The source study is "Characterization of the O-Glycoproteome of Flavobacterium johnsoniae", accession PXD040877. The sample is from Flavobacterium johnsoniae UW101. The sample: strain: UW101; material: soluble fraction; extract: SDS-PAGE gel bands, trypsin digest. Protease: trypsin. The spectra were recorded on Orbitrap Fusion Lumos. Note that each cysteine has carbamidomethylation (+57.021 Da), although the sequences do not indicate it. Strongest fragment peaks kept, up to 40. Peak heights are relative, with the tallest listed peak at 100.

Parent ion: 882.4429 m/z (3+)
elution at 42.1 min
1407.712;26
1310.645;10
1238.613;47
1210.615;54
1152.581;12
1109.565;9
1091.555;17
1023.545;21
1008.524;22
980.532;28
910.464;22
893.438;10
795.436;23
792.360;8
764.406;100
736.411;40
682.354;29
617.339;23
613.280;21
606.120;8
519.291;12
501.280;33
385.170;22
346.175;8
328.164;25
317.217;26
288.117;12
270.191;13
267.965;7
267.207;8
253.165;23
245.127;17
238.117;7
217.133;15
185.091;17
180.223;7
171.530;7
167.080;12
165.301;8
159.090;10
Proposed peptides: {"LRPSYFPFTEPSAEIDIYW(+15.99)GLK": "90%"}
PTMs: oxidation on W19 | Molecular formula: C127H181N27O35 | Precursor error: -5.5 ppm | Explained intensity: 93% | Protein match: Phenylalanine--tRNA ligase alpha subunit (pheS, A5FLW1) | Taxon: Flavobacterium johnsoniae | Observed mass: 2644.307 Da | Order taken from the database: L1-R2, P3-Y5, P7-F8, S12-A13, G20-K22
Matched peaks:
y3 317.217
y4 519.291
y5 682.354
y6 795.436
y7 910.464
y8 1023.545
y9 1152.581
y11 1310.645
y12 1407.712
b2 270.191
b5 617.339
b6 764.406
b8 1008.524
b9 1109.565
b10 1238.613
y4-H2O 501.280
y7-NH3 893.438
b2-NH3 253.165
b9-H2O 1091.555
a6 736.411
a8 980.532
a10 1210.615
internal PS-H2O 167.080
internal PS 185.091
internal FP-CO 217.133
internal FP 245.127
internal SAE 288.117
internal PFT-H2O 328.164
internal PFT 346.175
internal EPSA 385.170
internal PSAEID 613.280
W immonium 159.090